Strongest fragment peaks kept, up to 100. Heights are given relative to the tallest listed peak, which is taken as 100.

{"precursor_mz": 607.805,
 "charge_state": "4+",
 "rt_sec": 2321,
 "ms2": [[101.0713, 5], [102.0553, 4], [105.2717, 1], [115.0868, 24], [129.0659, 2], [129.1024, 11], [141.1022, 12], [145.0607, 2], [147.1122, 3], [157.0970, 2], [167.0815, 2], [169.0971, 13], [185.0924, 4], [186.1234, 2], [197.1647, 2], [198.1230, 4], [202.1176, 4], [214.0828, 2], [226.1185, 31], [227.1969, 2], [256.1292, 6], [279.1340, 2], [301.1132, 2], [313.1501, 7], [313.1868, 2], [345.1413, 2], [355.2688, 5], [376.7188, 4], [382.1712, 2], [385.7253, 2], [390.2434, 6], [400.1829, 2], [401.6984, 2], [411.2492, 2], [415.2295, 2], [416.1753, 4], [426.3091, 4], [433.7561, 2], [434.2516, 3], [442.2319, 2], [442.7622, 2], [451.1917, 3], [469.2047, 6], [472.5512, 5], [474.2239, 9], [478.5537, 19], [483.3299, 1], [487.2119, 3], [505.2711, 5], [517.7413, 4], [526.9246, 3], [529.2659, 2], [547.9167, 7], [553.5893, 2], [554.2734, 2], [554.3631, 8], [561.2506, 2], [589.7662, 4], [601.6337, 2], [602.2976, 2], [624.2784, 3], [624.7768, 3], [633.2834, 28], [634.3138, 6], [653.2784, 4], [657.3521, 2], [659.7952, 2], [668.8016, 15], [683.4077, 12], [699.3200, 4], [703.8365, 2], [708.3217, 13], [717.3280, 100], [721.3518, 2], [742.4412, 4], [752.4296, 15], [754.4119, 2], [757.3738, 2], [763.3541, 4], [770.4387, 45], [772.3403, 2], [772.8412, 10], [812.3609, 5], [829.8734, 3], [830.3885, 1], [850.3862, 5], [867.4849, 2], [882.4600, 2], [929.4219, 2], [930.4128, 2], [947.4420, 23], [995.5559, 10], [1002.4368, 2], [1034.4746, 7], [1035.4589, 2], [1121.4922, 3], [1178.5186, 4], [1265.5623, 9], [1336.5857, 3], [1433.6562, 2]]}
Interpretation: KLIAGAESPQPASGSSPSEEDRSK
Confidence in the match: 99%
Backbone bonds with an ion: 20 of 23
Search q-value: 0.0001
Species: Homo sapiens
Residues whose order the peaks leave open: K1-I3, R22-S23
Matched peaks:
imm Q 101.0713
imm E 102.0553
internal AG 129.0659
y1-H2O 129.1024
internal SG 145.0607
y1 147.1122
internal SP-CO 157.0970
internal SP-H2O 167.0815
y4^3 169.0971
internal SP 185.0924
internal PQ-CO 198.1230
internal PQ 226.1185
internal PAS 256.1292
internal SPQ 313.1501
internal IAGA 313.1868
internal GAES 345.1413
b3 355.2688
b8-H2O^2 376.7188
b8^2 385.7253
y3 390.2434
internal PASGS 400.1829
b4 426.3091
b9^2 434.2516
y8^2 474.2239
y14^3 478.5537
b5 483.3299
internal PASGSS 487.2119
y4 505.2711
y9^2 517.7413
y16^3 553.5893
b6 554.3631
y10^2 561.2506
y11^2 589.7662
y12-H2O^2 624.2784
y12-NH3^2 624.7768
y12^2 633.2834
y5 634.3138
y13-H2O^2 659.7952
y13^2 668.8016
b7 683.4077
y14-H2O^2 708.3217
y14^2 717.3280
a8 742.4412
b8-H2O 752.4296
y6 763.3541
b8 770.4387
y15-H2O^2 772.3403
y15-NH3^2 772.8412
y16^2 829.8734
y7 850.3862
b9 867.4849
y8-H2O 929.4219
y8-NH3 930.4128
y8 947.4420
b10 995.5559
y9 1034.4746
y10 1121.4922
y11 1178.5186
y12 1265.5623
y13 1336.5857
y14 1433.6562

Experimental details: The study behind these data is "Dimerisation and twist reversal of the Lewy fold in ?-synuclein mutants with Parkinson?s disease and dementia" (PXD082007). The origin of the sample is Homo sapiens. The digesting enzyme was trypsin. Acquired with HCD fragmentation.